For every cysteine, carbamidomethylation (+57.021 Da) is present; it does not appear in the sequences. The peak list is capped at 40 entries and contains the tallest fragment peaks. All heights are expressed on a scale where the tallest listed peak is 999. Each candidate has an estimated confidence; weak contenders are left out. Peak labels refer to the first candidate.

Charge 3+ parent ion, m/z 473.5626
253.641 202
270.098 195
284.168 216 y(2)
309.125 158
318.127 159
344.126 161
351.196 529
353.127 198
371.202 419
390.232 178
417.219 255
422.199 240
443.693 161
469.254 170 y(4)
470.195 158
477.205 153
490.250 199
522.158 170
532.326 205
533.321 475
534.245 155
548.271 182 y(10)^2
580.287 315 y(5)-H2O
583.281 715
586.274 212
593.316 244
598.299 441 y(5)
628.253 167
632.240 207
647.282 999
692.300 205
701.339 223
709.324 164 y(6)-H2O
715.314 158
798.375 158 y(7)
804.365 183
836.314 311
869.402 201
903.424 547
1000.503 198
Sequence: WHPLSAEEGQHK, probable, 85%
Molecular formula: C63H91N19O19
Calculated monoisotopic mass: 1417.6739 Da
Bond coverage: 5 of 11
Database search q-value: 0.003
From protein: Collagen alpha-1(XIV) chain (Col14a1, Q80X19)
Observed mass: 1417.666 Da
Specificity: one end was not made by the enzyme

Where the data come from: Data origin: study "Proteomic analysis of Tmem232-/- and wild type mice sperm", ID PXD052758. Sample from Mus musculus. Sample conditions: material: sperm from caudal epididymis; time: 8 weeks old; multiplexed genotypes: Tmem232 knockout and wild type. enzyme=trypsin. The instrument was timsTOF Pro. Note that fragments of known charge are reported as if singly charged.